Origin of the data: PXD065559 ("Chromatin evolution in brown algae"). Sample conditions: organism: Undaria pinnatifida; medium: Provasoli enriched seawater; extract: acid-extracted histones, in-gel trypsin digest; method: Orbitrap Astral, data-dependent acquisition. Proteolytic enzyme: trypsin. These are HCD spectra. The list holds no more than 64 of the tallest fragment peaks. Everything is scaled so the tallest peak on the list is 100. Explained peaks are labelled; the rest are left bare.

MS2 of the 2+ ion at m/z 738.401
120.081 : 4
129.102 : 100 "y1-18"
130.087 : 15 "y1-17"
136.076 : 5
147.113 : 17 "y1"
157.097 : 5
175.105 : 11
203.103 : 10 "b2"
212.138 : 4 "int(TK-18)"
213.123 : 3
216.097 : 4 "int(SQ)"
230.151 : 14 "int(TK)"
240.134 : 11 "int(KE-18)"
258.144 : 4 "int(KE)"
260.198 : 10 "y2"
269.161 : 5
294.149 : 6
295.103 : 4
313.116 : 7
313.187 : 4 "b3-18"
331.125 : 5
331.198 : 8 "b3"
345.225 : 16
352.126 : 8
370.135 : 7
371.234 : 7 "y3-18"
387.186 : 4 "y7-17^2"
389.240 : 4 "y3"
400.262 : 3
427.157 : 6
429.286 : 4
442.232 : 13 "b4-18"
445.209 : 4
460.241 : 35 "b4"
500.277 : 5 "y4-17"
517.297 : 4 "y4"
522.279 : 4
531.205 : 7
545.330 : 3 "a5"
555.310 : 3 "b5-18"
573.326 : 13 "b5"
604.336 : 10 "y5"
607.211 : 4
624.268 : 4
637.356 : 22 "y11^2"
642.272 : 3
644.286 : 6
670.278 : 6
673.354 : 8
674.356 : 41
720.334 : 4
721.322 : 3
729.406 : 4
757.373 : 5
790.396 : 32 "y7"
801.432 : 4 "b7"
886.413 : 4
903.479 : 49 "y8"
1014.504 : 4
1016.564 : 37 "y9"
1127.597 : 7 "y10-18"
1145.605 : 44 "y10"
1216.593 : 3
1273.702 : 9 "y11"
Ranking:
  TTKEIIDASQELK	99%
Mods: none
Chemical formula: C63H110N16O24
Calculated mass: 1474.7879 Da
Share of listed intensity explained: 70%
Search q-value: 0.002
Source protein: ATP synthase CF1 subunit epsilon (atpE, A0A6B7IJV6)
Protein positions: 108-120
Measured neutral mass: 1474.787 Da
Residues the ladder does not order: none